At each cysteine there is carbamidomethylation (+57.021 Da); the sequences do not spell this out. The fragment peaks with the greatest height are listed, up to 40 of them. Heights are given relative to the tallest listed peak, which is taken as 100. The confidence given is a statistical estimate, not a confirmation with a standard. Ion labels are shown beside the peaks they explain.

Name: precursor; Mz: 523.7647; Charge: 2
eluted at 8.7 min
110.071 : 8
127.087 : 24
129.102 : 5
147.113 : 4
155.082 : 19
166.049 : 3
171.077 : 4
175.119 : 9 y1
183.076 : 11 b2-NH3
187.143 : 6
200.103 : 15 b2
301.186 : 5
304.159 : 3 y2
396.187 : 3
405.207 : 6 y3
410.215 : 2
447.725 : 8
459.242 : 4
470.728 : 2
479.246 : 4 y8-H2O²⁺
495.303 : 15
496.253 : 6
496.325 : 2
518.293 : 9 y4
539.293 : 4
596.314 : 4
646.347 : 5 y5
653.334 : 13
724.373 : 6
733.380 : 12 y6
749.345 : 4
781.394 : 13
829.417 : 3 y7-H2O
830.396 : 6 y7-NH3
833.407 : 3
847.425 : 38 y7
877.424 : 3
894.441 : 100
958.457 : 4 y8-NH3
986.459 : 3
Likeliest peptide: AQNSQLTER 99%
PTMs: none; Molecular formula: C41H71N15O17; Calculated mass: 1045.5152 Da; Precursor error: -0.4 ppm; Protein: Ribosome binding protein 1 (RRBP1, F1MDC1); Residues: 1100-1108; Species: Bos taurus; Order not fixed by the main ion series: A1-Q2

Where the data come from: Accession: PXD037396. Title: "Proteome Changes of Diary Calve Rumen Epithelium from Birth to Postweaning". The sample was obtained from Bos taurus. Recorded for this sample: strain: Holstein; material: rumen epithelium. Digested with trypsin. Instrument and fragmentation method: Q Exactive HF, HCD.